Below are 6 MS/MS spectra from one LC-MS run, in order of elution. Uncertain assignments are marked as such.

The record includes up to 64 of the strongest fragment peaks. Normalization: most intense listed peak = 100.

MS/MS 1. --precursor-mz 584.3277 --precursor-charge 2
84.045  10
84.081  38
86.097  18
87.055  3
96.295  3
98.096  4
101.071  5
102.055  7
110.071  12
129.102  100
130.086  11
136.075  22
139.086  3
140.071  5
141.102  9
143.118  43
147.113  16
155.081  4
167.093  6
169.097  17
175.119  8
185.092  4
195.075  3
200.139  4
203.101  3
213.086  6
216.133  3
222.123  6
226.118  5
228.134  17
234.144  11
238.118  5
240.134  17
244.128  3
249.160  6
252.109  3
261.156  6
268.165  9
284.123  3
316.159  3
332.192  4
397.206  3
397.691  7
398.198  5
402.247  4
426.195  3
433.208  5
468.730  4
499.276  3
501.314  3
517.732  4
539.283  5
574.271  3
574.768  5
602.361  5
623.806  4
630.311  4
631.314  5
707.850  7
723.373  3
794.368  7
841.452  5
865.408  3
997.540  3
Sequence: [+57.0215]-LGVSHTAIANK
Assignment confidence: 0.90
Matched peaks:
  147.113 y1
  261.156 y2
  332.192 y3
  841.452 y8
  997.540 y10
  499.276 y10^2+
  228.134 b2
  723.373 b7
  129.102 y1-H2O
  130.086 y1-NH3
  244.128 y2-NH3
  143.118 a1
  200.139 a2
  84.081 immonium K-NH3
  86.097 immonium L/I
  87.055 immonium N
  110.071 immonium H

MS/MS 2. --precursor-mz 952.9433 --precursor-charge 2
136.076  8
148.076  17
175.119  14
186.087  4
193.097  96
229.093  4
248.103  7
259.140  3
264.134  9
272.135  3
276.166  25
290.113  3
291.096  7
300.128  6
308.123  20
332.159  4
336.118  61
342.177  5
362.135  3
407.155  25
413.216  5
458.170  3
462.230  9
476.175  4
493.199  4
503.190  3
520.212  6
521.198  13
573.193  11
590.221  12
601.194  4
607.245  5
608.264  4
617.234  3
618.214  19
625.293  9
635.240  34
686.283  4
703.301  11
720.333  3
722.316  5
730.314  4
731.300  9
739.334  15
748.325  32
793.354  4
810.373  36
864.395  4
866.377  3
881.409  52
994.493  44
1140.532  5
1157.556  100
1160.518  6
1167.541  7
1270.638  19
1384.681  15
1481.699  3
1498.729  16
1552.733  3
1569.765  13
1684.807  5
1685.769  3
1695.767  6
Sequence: [+57.0215]-YDANNIYLAANYGETR
Assignment confidence: 0.60
Matched peaks:
  175.119 y1
  276.166 y2
  462.230 y4
  625.293 y5
  739.334 y6
  810.373 y7
  881.409 y8
  994.493 y9
  1157.556 y10
  1270.638 y11
  1384.681 y12
  1498.729 y13
  1569.765 y14
  336.118 b2
  407.155 b3
  521.198 b4
  635.240 b5
  748.325 b6
  259.140 y2-NH3
  608.264 y5-NH3
  722.316 y6-NH3
  793.354 y7-NH3
  1140.532 y10-NH3
  1481.699 y13-NH3
  1552.733 y14-NH3
  503.190 b4-H2O
  617.234 b5-H2O
  618.214 b5-NH3
  730.314 b6-H2O
  731.300 b6-NH3
  193.097 a1
  308.123 a2
  607.245 a5
  720.333 a6
  186.087 AN internal
  229.093 NN internal
  300.128 ANN internal
  342.177 NNI internal
  413.216 ANNI internal
  136.076 immonium Y

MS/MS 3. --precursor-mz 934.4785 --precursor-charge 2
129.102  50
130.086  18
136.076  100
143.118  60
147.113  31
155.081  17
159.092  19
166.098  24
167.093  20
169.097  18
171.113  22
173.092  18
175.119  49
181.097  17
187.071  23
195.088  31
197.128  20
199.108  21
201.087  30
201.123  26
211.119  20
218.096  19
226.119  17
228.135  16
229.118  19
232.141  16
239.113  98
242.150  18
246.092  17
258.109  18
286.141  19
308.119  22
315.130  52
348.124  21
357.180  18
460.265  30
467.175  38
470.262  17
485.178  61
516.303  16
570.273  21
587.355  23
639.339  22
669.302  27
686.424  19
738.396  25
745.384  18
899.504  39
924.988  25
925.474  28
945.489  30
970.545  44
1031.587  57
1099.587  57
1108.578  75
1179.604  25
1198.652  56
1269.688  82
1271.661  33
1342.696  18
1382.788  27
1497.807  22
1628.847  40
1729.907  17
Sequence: HTMDIAVEAGNLAQAIGR via the M+1 peak
Assignment confidence: 0.99
Matched peaks:
  175.119 y1
  232.141 y2
  899.504 y9
  970.545 y10
  1099.587 y11
  1198.652 y12
  1269.688 y13
  1382.788 y14
  1497.807 y15
  1628.847 y16
  1729.907 y17
  239.113 b2
  485.178 b4
  669.302 b6
  467.175 b4-H2O
  211.119 a2
  924.988 p-H2O^2+
  925.474 p-NH3^2+
  242.150 AIG internal
  258.109 EAG internal
  348.124 TMD internal
  357.180 VEAG internal

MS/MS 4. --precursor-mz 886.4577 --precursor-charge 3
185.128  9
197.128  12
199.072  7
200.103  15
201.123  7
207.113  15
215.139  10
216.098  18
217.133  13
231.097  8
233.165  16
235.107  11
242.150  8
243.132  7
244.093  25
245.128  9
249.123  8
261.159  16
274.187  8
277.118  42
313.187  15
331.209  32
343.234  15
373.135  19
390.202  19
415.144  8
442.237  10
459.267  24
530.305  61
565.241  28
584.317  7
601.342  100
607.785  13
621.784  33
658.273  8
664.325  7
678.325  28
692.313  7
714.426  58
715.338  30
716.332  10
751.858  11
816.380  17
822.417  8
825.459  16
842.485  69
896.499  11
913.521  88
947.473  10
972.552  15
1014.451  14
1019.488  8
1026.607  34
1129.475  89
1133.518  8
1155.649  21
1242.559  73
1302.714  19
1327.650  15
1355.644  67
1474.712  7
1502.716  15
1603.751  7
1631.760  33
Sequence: [+57.0215]-GEEVSRPSDDILFEIAQLAAQGVR
Assignment confidence: 0.40
Lower-ranked matches: GE[+57.0215]EVSRPSDDILFEIAQLAAQGVR, 0.20
Matched peaks (first sequence):
  274.187 y2
  331.209 y3
  459.267 y4
  530.305 y5
  601.342 y6
  714.426 y7
  842.485 y8
  913.521 y9
  1026.607 y10
  1155.649 y11
  1302.714 y12
  244.093 b2
  373.135 b3
  715.338 b6
  1014.451 b9
  1129.475 b10
  565.241 b10^2+
  1242.559 b11
  621.784 b11^2+
  1355.644 b12
  678.325 b12^2+
  1502.716 b13
  751.858 b13^2+
  1631.760 b14
  816.380 b14^2+
  442.237 y4-NH3
  584.317 y6-NH3
  825.459 y8-NH3
  896.499 y9-NH3
  216.098 a2
  1327.650 a12
  1474.712 a13
  1603.751 a14
  185.128 IA internal
  200.103 AQ internal
  215.139 EI-CO internal
  233.165 LF-CO internal
  242.150 QL internal
  243.132 EI internal
  249.123 FE-CO internal
  261.159 LF internal
  277.118 FE internal
  313.187 IAQ internal
  390.202 LFE internal
  415.144 PSDD internal

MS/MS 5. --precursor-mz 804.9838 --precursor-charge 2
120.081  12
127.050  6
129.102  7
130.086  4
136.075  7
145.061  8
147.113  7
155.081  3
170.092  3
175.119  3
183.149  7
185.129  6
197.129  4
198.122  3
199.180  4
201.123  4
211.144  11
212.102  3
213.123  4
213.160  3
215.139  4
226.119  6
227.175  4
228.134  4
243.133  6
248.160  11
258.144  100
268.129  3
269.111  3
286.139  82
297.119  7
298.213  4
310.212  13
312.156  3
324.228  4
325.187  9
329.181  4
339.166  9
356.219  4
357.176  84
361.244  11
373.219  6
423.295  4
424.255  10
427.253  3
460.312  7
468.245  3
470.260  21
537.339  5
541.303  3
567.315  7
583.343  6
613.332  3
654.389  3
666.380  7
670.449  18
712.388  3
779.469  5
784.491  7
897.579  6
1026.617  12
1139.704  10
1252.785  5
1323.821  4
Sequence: [+57.0215]-DLALIEINPLVITK
Assignment confidence: 0.70
Matched peaks:
  147.113 y1
  248.160 y2
  361.244 y3
  460.312 y4
  670.449 y6
  784.491 y7
  897.579 y8
  1026.617 y9
  1139.704 y10
  1252.785 y11
  1323.821 y12
  286.139 b2
  357.176 b3
  470.260 b4
  583.343 b5
  712.388 b6
  129.102 y1-H2O
  130.086 y1-NH3
  268.129 b2-H2O
  339.166 b3-H2O
  145.061 a1
  258.144 a2
  329.181 a3
  183.149 PL-CO internal
  185.129 LA internal
  197.129 IT-H2O internal
  199.180 LI-CO internal
  211.144 PL internal
  212.102 NP internal
  213.160 LV internal
  215.139 IT internal
  227.175 LI internal
  228.134 IN internal
  243.133 IE internal
  298.213 LAL internal
  310.212 PLV internal
  325.187 INP internal
  356.219 LIE internal
  423.295 PLVI internal
  424.255 NPLV internal
  427.253 ALIE internal

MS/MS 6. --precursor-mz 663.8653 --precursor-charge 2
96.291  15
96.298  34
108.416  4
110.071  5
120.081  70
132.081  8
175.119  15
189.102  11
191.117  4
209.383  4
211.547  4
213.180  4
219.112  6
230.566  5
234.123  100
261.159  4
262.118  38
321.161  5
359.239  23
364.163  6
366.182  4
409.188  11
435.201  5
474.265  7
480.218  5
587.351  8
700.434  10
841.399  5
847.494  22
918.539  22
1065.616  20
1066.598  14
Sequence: [+57.0215]-GFFAFILDALR
Assignment confidence: 0.70
Matched peaks:
  175.119 y1
  359.239 y3
  474.265 y4
  587.351 y5
  700.434 y6
  847.494 y7
  918.539 y8
  1065.616 y9
  262.118 b2
  409.188 b3
  480.218 b4
  234.123 a2
  191.117 FA-CO internal
  219.112 FA internal
  261.159 FI internal
  366.182 FFA internal
  120.081 immonium F

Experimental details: This one is from Escherichia coli. Proteolysis was carried out with trypsin. Acquisition: HCD on Q Exactive.